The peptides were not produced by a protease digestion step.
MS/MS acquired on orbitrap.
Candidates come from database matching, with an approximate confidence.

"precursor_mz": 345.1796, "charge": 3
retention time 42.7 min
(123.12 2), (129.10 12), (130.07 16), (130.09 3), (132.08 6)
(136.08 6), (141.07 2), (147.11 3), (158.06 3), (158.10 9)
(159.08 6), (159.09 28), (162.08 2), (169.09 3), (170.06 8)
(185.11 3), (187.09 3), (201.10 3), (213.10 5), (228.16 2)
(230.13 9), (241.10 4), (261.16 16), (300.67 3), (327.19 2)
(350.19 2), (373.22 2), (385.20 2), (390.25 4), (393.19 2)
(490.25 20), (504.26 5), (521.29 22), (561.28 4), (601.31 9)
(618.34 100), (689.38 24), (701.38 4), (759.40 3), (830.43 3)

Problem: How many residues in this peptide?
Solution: Residues: 9.

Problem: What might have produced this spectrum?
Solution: GTWAPMRSK (confidence 0.99)

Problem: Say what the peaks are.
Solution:
147.11  y1+
390.25  y3+
521.29  y4+
618.34  y5+
689.38  y6+
159.08  b2+
129.10  y1-H2O+
130.09  y1-NH3+
373.22  y3-NH3+
504.26  y4-NH3+
601.31  y5-NH3+
300.67  y5-H2O++
141.07  b2-H2O+
385.20  internal-PMR
159.09  W immonium

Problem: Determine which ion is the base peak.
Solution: Peak m/z 618.34 -> y5+: the last 5 residues (PMRSK), charge 1+.

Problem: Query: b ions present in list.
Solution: b2.

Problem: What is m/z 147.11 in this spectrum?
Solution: At m/z 147.11: y1+, corresponding to the last residue (K), charge 1+.

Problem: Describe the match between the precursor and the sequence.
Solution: Since the calculated m/z is 345.1798, the error works out to -0.5 ppm.